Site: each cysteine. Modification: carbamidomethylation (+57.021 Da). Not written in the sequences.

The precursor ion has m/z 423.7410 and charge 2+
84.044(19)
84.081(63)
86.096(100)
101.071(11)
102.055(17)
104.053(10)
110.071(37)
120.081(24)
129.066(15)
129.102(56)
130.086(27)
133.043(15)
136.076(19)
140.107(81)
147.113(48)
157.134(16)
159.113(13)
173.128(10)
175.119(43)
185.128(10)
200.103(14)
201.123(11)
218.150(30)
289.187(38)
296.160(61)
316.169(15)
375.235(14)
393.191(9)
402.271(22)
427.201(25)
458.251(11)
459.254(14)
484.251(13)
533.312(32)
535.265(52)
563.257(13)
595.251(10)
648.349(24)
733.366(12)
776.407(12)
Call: EK[+56.0262]MLAAK
Match probability: 90%
Elemental formula: C37H67N9O11S; Monoisotopic mass: 845.4681 Da; Explained intensity: 54%; Protein match: Large neutral amino acids transporter small subunit 1 (SLC7A5, Q01650); Location: 24-30; Observed mass: 845.467 Da
Matched peaks: immonium E-18 = 84.044, immonium K-17 = 84.081, immonium L/I = 86.096, a1 = 102.055, immonium M = 104.053, y1-18 = 129.102, y1-17 = 130.086, y1 = 147.113, y2-17 = 201.123, y2 = 218.150, y3 = 289.187, b2-18 = 296.160, int. MLA = 316.169, y4 = 402.271, b3-18 = 427.201, y5 = 533.312

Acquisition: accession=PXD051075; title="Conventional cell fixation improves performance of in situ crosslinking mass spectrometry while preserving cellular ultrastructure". Organisms in this study: Escherichia coli and Homo sapiens. Experimental condition: strain: A549; material: cells; treatment: 4% formaldehyde fixation; dose: 1 mM labeling reagent; time: 30 min labeling; medium: Ham's F-12K with 10% FBS. Cleaved with trypsin. Instrument used: Orbitrap Eclipse. Fragmentation used: HCD.